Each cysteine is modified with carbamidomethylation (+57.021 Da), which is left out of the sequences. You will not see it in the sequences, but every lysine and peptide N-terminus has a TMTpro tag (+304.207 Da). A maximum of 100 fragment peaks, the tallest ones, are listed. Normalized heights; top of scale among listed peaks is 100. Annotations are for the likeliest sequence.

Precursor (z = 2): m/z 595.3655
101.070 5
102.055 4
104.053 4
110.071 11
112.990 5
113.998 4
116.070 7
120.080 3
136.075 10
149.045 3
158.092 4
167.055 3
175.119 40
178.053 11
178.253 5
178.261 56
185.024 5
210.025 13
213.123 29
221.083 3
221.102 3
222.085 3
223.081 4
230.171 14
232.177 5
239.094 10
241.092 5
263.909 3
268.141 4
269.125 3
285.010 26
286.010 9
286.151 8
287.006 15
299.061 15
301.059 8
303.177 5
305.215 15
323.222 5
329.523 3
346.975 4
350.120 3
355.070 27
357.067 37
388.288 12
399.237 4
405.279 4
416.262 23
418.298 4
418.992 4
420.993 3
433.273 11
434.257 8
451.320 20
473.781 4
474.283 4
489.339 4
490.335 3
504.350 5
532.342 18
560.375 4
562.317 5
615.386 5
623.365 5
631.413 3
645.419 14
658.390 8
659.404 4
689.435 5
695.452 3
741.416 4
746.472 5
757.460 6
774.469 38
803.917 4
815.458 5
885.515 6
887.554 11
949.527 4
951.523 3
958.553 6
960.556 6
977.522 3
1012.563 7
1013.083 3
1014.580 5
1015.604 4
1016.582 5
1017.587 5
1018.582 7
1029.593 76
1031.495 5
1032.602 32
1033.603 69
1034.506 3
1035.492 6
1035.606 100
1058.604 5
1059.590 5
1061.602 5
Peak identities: y1 +R = 175.119, y2 +Q = 303.177, y3 +I = 416.262, y5 +LE = 658.390, y6 +V = 757.460, b1 +Q = 433.273, b2 +V = 532.342, b3 +L = 645.419, b4 +E = 774.469, b5 +I = 887.554, b6 +Q = 1015.604, y1-17 = 158.092, y2-17 = 286.151, y3-17 = 399.237, a1 = 405.279, a2 = 504.350, a4 = 746.472, Q immonium = 101.070, E immonium = 102.055, cleaved tag = 305.215
Best match: QVLEIQR (50%); QVLELQR (50%)
These differ only by I and L, which have the same mass.

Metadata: Sample organism: Mus musculus. Recorded for this sample: material: heart. The enzyme used for digestion was trypsin. The fragmentation method was HCD, and the measurements were made on Orbitrap Fusion Lumos.